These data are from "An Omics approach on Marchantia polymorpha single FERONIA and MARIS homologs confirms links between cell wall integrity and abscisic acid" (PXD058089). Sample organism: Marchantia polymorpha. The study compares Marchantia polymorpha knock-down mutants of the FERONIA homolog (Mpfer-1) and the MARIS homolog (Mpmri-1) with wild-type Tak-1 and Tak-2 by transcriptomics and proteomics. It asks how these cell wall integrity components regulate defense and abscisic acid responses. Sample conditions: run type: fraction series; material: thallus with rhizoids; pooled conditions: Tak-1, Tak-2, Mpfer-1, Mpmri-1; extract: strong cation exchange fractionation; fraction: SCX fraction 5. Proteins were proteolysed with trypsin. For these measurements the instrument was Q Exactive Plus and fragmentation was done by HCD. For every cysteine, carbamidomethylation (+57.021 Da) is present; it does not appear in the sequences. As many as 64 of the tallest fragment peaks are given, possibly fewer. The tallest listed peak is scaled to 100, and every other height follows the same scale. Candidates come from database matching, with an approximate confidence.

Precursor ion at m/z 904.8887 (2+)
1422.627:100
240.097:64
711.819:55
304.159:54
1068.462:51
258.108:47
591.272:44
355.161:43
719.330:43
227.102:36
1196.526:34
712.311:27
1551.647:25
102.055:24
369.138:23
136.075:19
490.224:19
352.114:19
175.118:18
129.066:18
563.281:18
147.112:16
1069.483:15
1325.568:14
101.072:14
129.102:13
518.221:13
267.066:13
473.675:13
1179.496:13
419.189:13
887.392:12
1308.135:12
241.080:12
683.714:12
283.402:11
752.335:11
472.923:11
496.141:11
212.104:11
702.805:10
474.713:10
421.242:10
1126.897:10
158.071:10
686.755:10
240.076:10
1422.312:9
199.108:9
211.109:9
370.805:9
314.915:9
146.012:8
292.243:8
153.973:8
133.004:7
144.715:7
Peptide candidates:
* EQEPEQYWQTADER, 99%
PTMs: none | Formula: C77H109N21O30 | Monoisotopic mass: 1807.7649 Da | Mass error: -1.1 ppm | Intensity explained: 69% | Cleavages seen: 11 of 13 | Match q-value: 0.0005 | Order taken from the database: E1-Q2, Y7-W8
What each peak is:
1422.627 → y_11
240.097 → b_2-H2O
711.819 → y_11^2+
304.159 → y_2
1068.462 → y_8
258.108 → b_2
591.272 → y_5
355.161 → QEP internal
719.330 → y_6
227.102 → EP internal
1196.526 → y_9
1551.647 → y_12
102.055 → a_1
369.138 → b_3-H2O
136.075 → imm(Y)
490.224 → y_4
175.118 → y_1
1325.568 → y_10
101.072 → imm(Q)
518.221 → PEQY internal
1179.496 → y_9-NH3
419.189 → y_3
887.392 → y_7-H2O
241.080 → b_2-NH3
702.805 → y_11-H2O^2+
199.108 → EP-CO internal